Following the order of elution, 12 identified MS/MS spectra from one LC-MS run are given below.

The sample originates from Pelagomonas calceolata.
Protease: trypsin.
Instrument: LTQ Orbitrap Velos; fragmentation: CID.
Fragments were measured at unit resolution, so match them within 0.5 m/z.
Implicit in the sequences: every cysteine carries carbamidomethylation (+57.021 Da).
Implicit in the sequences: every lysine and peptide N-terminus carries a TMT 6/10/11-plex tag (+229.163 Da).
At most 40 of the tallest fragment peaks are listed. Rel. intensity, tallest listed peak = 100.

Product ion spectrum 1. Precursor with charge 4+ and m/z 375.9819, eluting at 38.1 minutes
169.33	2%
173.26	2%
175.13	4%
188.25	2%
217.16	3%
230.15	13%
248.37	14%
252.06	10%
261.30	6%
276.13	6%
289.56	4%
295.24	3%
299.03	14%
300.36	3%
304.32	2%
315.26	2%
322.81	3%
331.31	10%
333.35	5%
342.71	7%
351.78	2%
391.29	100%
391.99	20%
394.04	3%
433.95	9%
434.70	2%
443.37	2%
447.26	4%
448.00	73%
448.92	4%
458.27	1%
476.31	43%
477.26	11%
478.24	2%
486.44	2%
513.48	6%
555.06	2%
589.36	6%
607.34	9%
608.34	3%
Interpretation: KGHLMTVTR, high, 99%
Calculated monoisotopic mass: 1499.9012 Da
Mass error: -1.8 ppm
Intensity explained: 65%
Bond coverage: 5 of 8
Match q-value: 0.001
Protein: Putative rubisco expression protein CfxQ (cfxQ, A0A0K1IK19)
Taxon: Pelagomonas calceolata
Interpreted peaks: 175.13 y1, 276.13 y2, 476.31 y4, 607.34 y5, 304.32 y5^2+, 391.29 b3^2+, 448.00 b4^2+, 299.03 b4^3+, 513.48 b5^2+, 477.26 y4 M+1, 608.34 y5 M+1

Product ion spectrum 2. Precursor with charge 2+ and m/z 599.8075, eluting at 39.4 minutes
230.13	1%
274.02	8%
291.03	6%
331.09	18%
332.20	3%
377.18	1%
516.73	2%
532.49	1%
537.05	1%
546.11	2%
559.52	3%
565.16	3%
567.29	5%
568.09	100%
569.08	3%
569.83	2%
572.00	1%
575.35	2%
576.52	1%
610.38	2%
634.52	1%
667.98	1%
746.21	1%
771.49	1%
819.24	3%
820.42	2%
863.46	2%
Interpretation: FSTNTM(+15.99)PR, fairly high, 90%
Calculated monoisotopic mass: 1197.6015 Da
Mass error: -0.9 ppm
Intensity explained: 2%
Bond coverage: 1 of 7
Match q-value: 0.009
Interpreted peaks: 565.16 b3

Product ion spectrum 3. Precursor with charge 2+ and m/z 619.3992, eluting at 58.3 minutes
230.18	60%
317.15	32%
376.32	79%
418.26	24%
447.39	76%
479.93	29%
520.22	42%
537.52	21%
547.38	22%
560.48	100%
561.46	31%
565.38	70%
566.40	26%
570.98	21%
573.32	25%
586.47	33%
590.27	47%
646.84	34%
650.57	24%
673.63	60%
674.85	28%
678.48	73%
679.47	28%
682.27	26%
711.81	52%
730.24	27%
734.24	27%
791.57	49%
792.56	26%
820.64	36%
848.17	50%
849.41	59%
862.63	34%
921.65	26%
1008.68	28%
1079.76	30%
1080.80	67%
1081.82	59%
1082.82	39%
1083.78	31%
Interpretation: STFILAK, high, 99%
Calculated monoisotopic mass: 1236.7848 Da
Mass error: -0.7 ppm
Intensity explained: 49%
Bond coverage: 6 of 6
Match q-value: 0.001
Protein: Uncharacterized protein (PECAL_1P03930, A0A8J2WSR6)
Taxon: Pelagomonas calceolata
Interpreted peaks: 376.32 y1, 447.39 y2, 560.48 y3, 673.63 y4, 820.64 y5, 921.65 y6, 317.15 b1, 418.26 b2, 565.38 b3, 678.48 b4, 791.57 b5, 862.63 b6, 547.38 b3-H2O, 537.52 a3, 561.46 y3 M+1, 566.40 b3 M+1, 679.47 b4 M+1, 792.56 b5 M+1

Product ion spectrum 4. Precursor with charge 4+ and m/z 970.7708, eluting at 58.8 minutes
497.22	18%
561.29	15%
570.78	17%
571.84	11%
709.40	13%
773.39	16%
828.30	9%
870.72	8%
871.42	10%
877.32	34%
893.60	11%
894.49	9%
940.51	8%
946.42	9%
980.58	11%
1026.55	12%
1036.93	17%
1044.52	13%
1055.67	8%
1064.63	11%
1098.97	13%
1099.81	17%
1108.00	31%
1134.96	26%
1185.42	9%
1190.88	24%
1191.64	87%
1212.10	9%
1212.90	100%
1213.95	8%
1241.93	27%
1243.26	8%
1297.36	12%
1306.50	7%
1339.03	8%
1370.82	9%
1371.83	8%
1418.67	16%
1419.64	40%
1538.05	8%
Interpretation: M(+15.99)ALPDLASPEGATLASKPGLTEDKATYSDAR, fairly high, 90%
Calculated monoisotopic mass: 3879.0544 Da
Mass error: -0.1 ppm
Intensity explained: 45%
Bond coverage: 9 of 30
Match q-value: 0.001
Protein: Thioredoxin domain-containing protein (PECAL_2P12430, A0A8J2SAF4)
Taxon: Pelagomonas calceolata
Interpreted peaks: 570.78 y8^2+, 1098.97 y16^2+, 1134.96 y17^2+, 1191.64 y18^2+, 1241.93 y19^2+, 1418.67 y23^2+, 946.42 y23^3+, 1036.93 y26^3+, 561.29 b3, 773.39 b5, 1044.52 b8, 1064.63 b17^2+, 1026.55 b8-H2O, 828.30 y19^3+ or y13^2+, 877.32 b16-H2O^2+ or y14^2+, 1055.67 y15^2+ or b17-H2O^2+

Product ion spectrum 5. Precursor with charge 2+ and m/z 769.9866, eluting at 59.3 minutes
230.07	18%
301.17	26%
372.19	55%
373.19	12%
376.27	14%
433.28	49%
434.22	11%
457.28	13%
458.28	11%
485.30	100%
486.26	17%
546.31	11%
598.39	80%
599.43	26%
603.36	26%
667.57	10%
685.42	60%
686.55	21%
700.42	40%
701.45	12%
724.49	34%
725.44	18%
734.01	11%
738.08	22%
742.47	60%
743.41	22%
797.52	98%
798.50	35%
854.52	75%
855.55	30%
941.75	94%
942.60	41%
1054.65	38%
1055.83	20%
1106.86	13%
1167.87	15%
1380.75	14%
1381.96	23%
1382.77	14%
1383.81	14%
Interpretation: AALLSGPPGIGK, high, 99%
Calculated monoisotopic mass: 1537.9598 Da
Mass error: -0.7 ppm
Intensity explained: 88%
Bond coverage: 11 of 11
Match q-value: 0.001
Interpreted peaks: 376.27 y1, 433.28 y2, 546.31 y3, 603.36 y4, 700.42 y5, 797.52 y6, 854.52 y7, 941.75 y8, 1054.65 y9, 1167.87 y10, 301.17 b1, 372.19 b2, 485.30 b3, 598.39 b4, 685.42 b5, 742.47 b6, 724.49 b6-H2O, 457.28 a3, 373.19 b2 M+1, 434.22 y2 M+1, 486.26 b3 M+1, 599.43 b4 M+1, 686.55 b5 M+1, 701.45 y5 M+1, 725.44 b6-H2O M+1, 743.41 b6 M+1, 798.50 y6 M+1, 855.55 y7 M+1, 942.60 y8 M+1, 1055.83 y9 M+1

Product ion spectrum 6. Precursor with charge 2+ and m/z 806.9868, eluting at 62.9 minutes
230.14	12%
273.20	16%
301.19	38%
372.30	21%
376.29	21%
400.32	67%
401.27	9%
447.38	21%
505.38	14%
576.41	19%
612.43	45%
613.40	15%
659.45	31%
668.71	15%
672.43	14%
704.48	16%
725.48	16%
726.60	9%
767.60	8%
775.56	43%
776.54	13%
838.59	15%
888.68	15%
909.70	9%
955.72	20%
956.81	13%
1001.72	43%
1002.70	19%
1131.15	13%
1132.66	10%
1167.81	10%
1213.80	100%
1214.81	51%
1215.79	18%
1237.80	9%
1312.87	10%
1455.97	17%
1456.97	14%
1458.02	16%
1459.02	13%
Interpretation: AVPDLIAQAEK, high, 99%
Calculated monoisotopic mass: 1611.9602 Da
Mass error: -0.7 ppm
Intensity explained: 72%
Bond coverage: 9 of 10
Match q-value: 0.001
Interpreted peaks: 376.29 y1, 505.38 y2, 576.41 y3, 704.48 y4, 775.56 y5, 888.68 y6, 1001.72 y7, 1213.80 y9, 1312.87 y10, 301.19 b1, 400.32 b2, 612.43 b4, 725.48 b5, 838.59 b6, 909.70 b7, 1237.80 b10, 273.20 a1, 372.30 a2, 401.27 b2 M+1, 613.40 b4 M+1, 726.60 b5 M+1, 776.54 y5 M+1, 1002.70 y7 M+1, 1214.81 y9 M+1

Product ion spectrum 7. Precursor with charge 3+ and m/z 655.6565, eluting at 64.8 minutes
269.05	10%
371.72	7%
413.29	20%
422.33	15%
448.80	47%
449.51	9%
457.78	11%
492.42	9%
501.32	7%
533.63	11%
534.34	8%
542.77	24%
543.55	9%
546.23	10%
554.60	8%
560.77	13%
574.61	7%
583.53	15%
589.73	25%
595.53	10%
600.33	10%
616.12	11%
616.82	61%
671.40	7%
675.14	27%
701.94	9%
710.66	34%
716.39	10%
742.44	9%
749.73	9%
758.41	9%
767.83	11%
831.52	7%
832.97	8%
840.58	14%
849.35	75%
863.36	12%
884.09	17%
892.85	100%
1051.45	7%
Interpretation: GGAGGAAATASTFVANYSY, fairly high, 90%
Calculated monoisotopic mass: 1963.9479 Da
Mass error: -0.1 ppm
Intensity explained: 64%
Bond coverage: 12 of 18
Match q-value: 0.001
Protein: Fructose-bisphosphate aldolase (PECAL_1P30670, A0A8J2S7Y7)
Taxon: Pelagomonas calceolata
Interpreted peaks: 269.05 y2, 546.23 y4, 716.39 y6, 863.36 y7, 1051.45 y9, 600.33 b6, 671.40 b7, 742.44 b8, 371.72 b8^2+, 422.33 b9^2+, 457.78 b10^2+, 675.14 b14^2+, 710.66 b15^2+, 767.83 b16^2+, 849.35 b17^2+, 892.85 b18^2+, 413.29 b9-H2O^2+, 448.80 b10-H2O^2+, 492.42 b11-H2O^2+, 542.77 b12-H2O^2+, 758.41 b16-H2O^2+

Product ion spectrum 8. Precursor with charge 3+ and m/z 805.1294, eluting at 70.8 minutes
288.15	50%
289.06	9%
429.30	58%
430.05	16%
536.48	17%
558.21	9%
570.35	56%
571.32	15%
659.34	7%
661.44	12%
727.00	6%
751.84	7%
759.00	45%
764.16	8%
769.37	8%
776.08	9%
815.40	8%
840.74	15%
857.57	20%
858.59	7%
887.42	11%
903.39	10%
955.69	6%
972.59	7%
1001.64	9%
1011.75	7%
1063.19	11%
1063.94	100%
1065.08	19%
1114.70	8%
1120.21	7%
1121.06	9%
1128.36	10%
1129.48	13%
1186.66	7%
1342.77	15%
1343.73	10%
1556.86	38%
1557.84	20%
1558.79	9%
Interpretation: AGISTVENLLDVDPKDLR, high, 99%
Calculated monoisotopic mass: 2412.3630 Da
Mass error: +1.4 ppm
Intensity explained: 58%
Bond coverage: 10 of 17
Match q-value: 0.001
Protein: DCD domain-containing protein (PECAL_1P10450, A0A8J2S6G5)
Taxon: Pelagomonas calceolata
Interpreted peaks: 288.15 y2, 857.57 y5, 429.30 y5^2+, 972.59 y6, 536.48 y7^2+, 1186.66 y8, 764.16 y11^2+, 659.34 b5, 887.42 b7, 1001.64 b8, 1114.70 b9, 1342.77 b11, 1556.86 b13, 1063.94 b16^2+, 1120.21 b17^2+, 955.69 y6-NH3, 558.21 b4 or b9^2+, 858.59 y5 M+1, 1343.73 b11 M+1, 1557.84 b13 M+1

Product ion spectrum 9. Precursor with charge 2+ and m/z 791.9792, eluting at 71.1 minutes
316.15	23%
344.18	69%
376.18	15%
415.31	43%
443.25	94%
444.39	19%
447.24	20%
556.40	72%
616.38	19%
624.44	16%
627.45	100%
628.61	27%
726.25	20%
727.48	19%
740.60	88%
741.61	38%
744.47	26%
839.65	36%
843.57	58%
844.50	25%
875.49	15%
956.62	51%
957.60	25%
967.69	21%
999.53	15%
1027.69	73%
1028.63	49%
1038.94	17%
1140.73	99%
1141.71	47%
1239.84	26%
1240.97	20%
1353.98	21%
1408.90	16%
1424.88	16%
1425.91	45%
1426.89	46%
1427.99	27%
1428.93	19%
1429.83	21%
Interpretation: NVLAIVQAQIER, high, 99%
Calculated monoisotopic mass: 1581.9405 Da
Mass error: +2.1 ppm
Intensity explained: 78%
Bond coverage: 8 of 11
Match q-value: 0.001
Protein: Uncharacterized protein (PECAL_2P12070, A0A8J2SJ09)
Taxon: Pelagomonas calceolata
Interpreted peaks: 616.38 y5, 744.47 y6, 843.57 y7, 956.62 y8, 1027.69 y9, 1140.73 y10, 1239.84 y11, 344.18 b1, 443.25 b2, 556.40 b3, 627.45 b4, 740.60 b5, 839.65 b6, 967.69 b7, 1408.90 b11, 316.15 a1, 415.31 a2, 444.39 b2 M+1, 628.61 b4 M+1, 741.61 b5 M+1, 844.50 y7 M+1, 957.60 y8 M+1, 1028.63 y9 M+1, 1141.71 y10 M+1, 1240.97 y11 M+1

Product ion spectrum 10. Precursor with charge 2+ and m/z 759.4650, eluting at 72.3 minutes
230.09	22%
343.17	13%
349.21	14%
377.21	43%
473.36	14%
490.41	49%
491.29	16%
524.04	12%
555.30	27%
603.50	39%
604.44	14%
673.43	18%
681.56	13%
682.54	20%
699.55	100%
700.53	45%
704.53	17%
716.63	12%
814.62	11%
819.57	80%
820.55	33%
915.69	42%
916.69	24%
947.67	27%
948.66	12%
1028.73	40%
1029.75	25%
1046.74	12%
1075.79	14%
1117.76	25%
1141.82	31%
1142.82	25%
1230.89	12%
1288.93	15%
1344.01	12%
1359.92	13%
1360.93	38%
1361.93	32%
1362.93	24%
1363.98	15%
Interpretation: FLLTDQVALLR, high, 99%
Calculated monoisotopic mass: 1516.9180 Da
Mass error: -1.7 ppm
Intensity explained: 76%
Bond coverage: 10 of 10
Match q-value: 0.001
Protein: UBX domain-containing protein (PECAL_1P03750, A0A8J2S327)
Taxon: Pelagomonas calceolata
Interpreted peaks: 699.55 y6, 814.62 y7, 915.69 y8, 1028.73 y9, 1141.82 y10, 377.21 b1, 490.41 b2, 603.50 b3, 704.53 b4, 819.57 b5, 947.67 b6, 1046.74 b7, 1117.76 b8, 1230.89 b9, 1344.01 b10, 681.56 y6-H2O, 682.54 y6-NH3, 473.36 b2-NH3, 349.21 a1, 491.29 b2 M+1, 604.44 b3 M+1, 700.53 y6 M+1, 820.55 b5 M+1, 916.69 y8 M+1, 948.66 b6 M+1, 1029.75 y9 M+1, 1142.82 y10 M+1

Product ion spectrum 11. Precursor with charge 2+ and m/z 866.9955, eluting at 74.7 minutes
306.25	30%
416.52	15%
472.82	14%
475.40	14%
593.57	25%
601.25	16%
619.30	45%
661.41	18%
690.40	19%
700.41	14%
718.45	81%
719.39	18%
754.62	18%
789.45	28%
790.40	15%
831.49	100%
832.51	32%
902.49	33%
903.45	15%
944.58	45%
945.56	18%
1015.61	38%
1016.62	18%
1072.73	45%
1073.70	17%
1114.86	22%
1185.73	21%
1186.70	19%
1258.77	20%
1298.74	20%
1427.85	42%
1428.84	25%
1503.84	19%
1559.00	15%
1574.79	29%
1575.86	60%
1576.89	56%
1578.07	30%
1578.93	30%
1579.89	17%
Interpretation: GSTGSVLLQLLEMR, high, 99%
Calculated monoisotopic mass: 1731.9756 Da
Mass error: +0.5 ppm
Intensity explained: 71%
Bond coverage: 10 of 13
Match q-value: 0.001
Protein: Ribosomal protein S4 (PCAL00307_LOCUS1030, A0A7S4E264)
Taxon: Pelagomonas calceolata
Interpreted peaks: 306.25 y2, 661.41 y5, 789.45 y6, 902.49 y7, 1015.61 y8, 1114.86 y9, 1258.77 y11, 475.40 b3, 619.30 b5, 718.45 b6, 831.49 b7, 944.58 b8, 1072.73 b9, 1185.73 b10, 1298.74 b11, 1427.85 b12, 1559.00 b13, 601.25 b5-H2O, 700.41 b6-H2O, 690.40 a6, 719.39 b6 M+1, 790.40 y6 M+1, 832.51 b7 M+1, 903.45 y7 M+1, 945.56 b8 M+1, 1016.62 y8 M+1, 1073.70 b9 M+1, 1186.70 b10 M+1

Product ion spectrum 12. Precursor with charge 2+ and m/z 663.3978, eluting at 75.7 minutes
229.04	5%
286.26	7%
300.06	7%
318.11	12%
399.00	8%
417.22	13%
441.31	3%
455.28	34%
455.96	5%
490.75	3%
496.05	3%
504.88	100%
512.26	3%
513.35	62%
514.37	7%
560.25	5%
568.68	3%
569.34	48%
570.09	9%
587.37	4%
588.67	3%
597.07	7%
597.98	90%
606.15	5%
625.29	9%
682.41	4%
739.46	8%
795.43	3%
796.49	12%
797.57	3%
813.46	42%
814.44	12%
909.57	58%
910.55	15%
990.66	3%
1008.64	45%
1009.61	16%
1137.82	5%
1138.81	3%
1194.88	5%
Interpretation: GLLPEGLVEGL, high, 99%
Calculated monoisotopic mass: 1324.7805 Da
Mass error: +0.4 ppm
Intensity explained: 49%
Bond coverage: 7 of 10
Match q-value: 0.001
Protein: NADP-dependent oxidoreductase domain-containing protein (PECAL_3P12730, A0A8J2SFT5)
Taxon: Pelagomonas calceolata
Interpreted peaks: 318.11 y3, 417.22 y4, 587.37 y6, 813.46 y8, 513.35 b3, 739.46 b5, 796.49 b6, 909.57 b7, 1008.64 b8, 1137.82 b9, 1194.88 b10, 300.06 y3-H2O, 512.26 y5-H2O, 795.43 y8-H2O, 990.66 b8-H2O, 514.37 b3 M+1, 797.57 b6 M+1, 814.44 y8 M+1, 910.55 b7 M+1, 1009.61 b8 M+1, 1138.81 b9 M+1